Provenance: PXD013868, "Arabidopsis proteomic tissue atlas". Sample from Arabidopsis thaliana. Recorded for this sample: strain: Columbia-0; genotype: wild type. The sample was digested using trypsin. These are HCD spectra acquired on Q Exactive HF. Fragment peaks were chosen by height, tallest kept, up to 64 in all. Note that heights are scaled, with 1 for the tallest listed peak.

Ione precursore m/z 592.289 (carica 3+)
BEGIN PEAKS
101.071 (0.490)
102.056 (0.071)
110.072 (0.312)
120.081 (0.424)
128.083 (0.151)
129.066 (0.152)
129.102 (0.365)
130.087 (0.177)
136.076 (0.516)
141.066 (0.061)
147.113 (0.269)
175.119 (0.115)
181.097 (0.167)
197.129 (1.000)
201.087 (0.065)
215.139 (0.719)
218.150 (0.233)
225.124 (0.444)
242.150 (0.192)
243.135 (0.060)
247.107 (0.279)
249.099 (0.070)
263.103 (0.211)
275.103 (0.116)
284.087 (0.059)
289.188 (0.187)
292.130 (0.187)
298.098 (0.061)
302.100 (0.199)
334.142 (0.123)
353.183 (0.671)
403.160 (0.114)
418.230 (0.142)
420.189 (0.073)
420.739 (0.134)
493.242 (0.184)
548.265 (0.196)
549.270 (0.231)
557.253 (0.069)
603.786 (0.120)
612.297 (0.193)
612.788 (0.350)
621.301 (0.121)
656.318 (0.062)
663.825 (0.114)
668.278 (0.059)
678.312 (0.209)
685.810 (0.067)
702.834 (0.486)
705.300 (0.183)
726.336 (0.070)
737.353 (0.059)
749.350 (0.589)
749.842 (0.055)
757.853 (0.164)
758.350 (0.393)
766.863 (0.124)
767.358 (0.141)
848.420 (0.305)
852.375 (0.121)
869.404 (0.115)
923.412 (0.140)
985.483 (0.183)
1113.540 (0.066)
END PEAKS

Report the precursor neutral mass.
Result 1773.845 Da; calc: (m/z − 1.00728) × 3.

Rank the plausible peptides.
ELQYQQHVAEMEAAK (prob. 0.99)

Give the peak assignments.
m/z 101.071: imm. Q
m/z 102.056: a1
m/z 110.072: imm. H
m/z 129.102: y1-H2O
m/z 130.087: y1-NH3
m/z 136.076: imm. Y
m/z 147.113: y1
m/z 201.087: internal AE
m/z 215.139: a2
m/z 218.150: y2
m/z 225.124: b2-H2O
m/z 242.150: internal LQ
m/z 243.135: b2
m/z 289.188: y3
m/z 292.130: internal QY
m/z 353.183: b3-H2O
m/z 418.230: y4
m/z 420.189: internal QYQ
m/z 493.242: y9 2+
m/z 548.265: y10-H2O 2+
m/z 549.270: y5
m/z 612.297: y11-H2O 2+
m/z 612.788: y11-NH3 2+
m/z 621.301: y11 2+
m/z 678.312: y6
m/z 702.834: y12 2+
m/z 749.350: y7
m/z 757.853: y13-H2O 2+
m/z 758.350: y13-NH3 2+
m/z 766.863: y13 2+
m/z 767.358: y13 2+ M+1
m/z 848.420: y8
m/z 985.483: y9
m/z 1113.540: y10